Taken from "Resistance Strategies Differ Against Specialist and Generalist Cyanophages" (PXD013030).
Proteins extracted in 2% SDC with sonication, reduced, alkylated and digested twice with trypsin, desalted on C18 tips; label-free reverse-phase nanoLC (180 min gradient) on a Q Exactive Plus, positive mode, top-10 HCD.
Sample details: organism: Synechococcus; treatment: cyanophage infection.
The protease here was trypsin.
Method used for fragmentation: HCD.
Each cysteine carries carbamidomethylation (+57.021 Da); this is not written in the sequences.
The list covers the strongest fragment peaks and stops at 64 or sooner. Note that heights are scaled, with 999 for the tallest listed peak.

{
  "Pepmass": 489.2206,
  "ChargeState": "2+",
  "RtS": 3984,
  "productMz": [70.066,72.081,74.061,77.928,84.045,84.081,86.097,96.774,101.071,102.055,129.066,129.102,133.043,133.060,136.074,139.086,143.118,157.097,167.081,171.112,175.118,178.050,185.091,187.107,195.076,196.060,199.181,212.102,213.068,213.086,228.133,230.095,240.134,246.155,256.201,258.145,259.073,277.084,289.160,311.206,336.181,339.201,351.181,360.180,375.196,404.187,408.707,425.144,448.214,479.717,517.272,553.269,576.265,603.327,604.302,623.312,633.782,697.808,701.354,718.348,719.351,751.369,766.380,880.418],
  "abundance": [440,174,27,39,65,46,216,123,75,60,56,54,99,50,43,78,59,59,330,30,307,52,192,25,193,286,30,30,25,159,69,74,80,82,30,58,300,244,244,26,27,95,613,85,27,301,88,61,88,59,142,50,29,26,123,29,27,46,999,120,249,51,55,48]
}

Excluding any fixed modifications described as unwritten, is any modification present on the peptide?
Yes, as follows: oxidation on M2 and deamidation on N6.

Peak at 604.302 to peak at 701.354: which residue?
Taking the difference yields 97.052, in agreement with proline (P), residue mass 97.053.

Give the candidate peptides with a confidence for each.
1. EM(+15.99)PSLN(+0.98)GGR [99%]

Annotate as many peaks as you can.
y7 (701.354); y7(2+) (351.181); P immonium (70.066); internal-PS-H2O (167.081); y1 (175.118); y4 (404.187); b2-H2O (259.073); y3 (289.160); b2 (277.084); L/I immonium (86.097); internal-PS (185.091); b2-CH4SO (213.086); y5 (517.272); y6 (604.302); E-H2O immonium (84.045); a1 (102.055); internal-PS-CO (157.097)

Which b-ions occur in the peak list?
b2.

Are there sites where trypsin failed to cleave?
No site was missed.